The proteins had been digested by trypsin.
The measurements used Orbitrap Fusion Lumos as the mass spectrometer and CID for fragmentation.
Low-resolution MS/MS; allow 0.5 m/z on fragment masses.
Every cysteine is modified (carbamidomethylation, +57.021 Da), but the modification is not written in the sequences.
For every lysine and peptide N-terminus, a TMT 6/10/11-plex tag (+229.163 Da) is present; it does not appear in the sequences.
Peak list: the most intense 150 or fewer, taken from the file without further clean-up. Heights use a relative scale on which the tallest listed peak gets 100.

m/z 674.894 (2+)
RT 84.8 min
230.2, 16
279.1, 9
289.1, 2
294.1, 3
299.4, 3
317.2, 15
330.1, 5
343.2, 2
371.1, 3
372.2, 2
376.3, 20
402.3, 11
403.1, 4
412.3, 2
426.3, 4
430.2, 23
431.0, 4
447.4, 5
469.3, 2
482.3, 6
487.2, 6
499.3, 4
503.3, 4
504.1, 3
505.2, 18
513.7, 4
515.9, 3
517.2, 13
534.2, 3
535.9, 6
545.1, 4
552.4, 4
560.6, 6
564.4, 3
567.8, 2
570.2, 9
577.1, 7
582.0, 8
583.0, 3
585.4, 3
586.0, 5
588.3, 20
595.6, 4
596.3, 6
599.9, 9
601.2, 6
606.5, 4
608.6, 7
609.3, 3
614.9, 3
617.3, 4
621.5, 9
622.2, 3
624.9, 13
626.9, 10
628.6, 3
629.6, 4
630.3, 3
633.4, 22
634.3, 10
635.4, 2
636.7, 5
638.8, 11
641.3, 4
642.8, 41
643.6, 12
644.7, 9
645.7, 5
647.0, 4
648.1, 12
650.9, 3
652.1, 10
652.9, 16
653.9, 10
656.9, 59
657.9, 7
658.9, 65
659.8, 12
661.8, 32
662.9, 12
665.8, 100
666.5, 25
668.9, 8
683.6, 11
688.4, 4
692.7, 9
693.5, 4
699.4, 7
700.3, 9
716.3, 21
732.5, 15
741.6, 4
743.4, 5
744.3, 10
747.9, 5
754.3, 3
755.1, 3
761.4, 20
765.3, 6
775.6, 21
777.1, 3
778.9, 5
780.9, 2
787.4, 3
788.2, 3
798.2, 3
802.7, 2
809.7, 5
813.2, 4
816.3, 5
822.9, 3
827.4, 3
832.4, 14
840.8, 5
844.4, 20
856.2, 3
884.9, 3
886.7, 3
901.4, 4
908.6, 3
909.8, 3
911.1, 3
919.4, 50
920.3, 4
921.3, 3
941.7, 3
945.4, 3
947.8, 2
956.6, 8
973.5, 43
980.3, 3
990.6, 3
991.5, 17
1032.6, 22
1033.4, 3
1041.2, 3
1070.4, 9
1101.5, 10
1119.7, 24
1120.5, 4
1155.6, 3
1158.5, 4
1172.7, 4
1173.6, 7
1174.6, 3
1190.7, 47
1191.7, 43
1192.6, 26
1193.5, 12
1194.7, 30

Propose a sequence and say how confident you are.
1. SISAQQEK, 99%

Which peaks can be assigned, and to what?
317.2 → b1
376.3 → y1
402.3 → a2
412.3 → b2-H2O
430.2 → b2
499.3 → b3-H2O
505.2 → y2
517.2 → b3
570.2 → b4-H2O
588.3 → b4
633.4 → y3
634.3 → y3 isotope
665.8 → prec-H2O(2+)
716.3 → b5
743.4 → y4-H2O
761.4 → y4
832.4 → y5
844.4 → b6
901.4 → y6-H2O
919.4 → y6
920.3 → y6 isotope
973.5 → b7
1032.6 → y7
1033.4 → y7 isotope

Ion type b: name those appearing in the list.
b1, b2, b3, b4, b5, b6 and b7.

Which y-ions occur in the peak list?
y1, y2, y3, y4, y5, y6 and y7.

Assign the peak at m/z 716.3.
m/z 716.3 is assigned as b5, that is, the first 5 residues (SISAQ), charge 1+.